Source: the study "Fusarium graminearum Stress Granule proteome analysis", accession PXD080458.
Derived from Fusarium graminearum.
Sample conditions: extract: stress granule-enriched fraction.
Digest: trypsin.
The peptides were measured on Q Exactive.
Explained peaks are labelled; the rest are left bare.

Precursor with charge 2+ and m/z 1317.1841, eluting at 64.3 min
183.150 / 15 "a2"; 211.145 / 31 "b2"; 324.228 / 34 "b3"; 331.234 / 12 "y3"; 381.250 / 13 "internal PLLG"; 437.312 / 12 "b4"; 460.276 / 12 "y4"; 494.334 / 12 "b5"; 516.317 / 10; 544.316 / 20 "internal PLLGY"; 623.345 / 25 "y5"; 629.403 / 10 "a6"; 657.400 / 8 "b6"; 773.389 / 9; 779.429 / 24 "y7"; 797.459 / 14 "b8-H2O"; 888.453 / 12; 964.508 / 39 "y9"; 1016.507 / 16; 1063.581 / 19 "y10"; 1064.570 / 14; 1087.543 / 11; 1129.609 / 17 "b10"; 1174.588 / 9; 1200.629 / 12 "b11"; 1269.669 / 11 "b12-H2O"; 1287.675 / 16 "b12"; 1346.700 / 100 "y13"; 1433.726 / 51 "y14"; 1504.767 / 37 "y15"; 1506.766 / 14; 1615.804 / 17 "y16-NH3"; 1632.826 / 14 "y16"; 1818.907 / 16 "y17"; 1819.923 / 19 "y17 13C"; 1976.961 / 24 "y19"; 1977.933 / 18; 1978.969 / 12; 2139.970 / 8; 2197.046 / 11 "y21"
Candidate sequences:
#1 IPLLGYGTWQASPGEVGQGVYEALK (firm, 99%)
PTMs: none
Formula: C122H185N29O36
Intensity explained: 83%
Protein: NADP-dependent oxidoreductase domain-containing protein (FUG_LOCUS211449, A0A2H3GWQ3)